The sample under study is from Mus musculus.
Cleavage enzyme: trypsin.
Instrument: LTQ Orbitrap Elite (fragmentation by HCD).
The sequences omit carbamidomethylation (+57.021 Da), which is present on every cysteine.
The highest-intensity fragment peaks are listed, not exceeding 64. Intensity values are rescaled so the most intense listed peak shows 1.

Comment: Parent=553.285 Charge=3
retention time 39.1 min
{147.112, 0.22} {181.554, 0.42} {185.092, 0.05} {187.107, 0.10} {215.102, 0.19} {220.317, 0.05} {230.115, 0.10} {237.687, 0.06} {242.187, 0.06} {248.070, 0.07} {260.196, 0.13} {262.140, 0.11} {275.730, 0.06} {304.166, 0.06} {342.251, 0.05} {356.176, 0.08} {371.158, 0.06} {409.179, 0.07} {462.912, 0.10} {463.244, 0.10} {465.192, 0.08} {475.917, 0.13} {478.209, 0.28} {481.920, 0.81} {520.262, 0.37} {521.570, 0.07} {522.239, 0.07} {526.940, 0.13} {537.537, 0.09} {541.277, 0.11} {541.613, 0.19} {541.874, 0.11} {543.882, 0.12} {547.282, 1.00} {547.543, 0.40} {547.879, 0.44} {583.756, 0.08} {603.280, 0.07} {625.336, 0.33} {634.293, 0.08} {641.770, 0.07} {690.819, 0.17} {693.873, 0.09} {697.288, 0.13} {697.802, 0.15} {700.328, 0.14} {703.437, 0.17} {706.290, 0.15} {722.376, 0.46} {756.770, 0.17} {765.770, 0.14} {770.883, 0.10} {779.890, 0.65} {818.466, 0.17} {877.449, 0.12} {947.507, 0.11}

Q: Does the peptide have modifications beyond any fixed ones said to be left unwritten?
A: No, there is none to report.

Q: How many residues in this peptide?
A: Its length is 15 residues.

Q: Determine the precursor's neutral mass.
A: It comes to 1656.833 Da, via (m/z − 1.00728) × 3.

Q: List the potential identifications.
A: VDGHSSKEDTQTLLK
Assignment confidence: 0.99

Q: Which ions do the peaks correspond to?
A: 147.112 (y1); 187.107 (a2); 215.102 (b2); 230.115 (TQ internal); 242.187 (y2-H2O); 260.196 (y2); 356.176 (b7²⁺); 409.179 (b4); 462.912 (y12³⁺); 463.244 (y12³⁺ 13C); 478.209 (b9²⁺); 481.920 (y13³⁺); 520.262 (y14³⁺); 547.282 (precursor-H2O³⁺); 583.756 (b11-H2O²⁺); 625.336 (y11²⁺); 690.819 (b13-H2O²⁺); 693.873 (y12²⁺); 703.437 (y6); 722.376 (y13²⁺); 770.883 (y14-H2O²⁺); 779.890 (y14²⁺); 818.466 (y7); 947.507 (y8)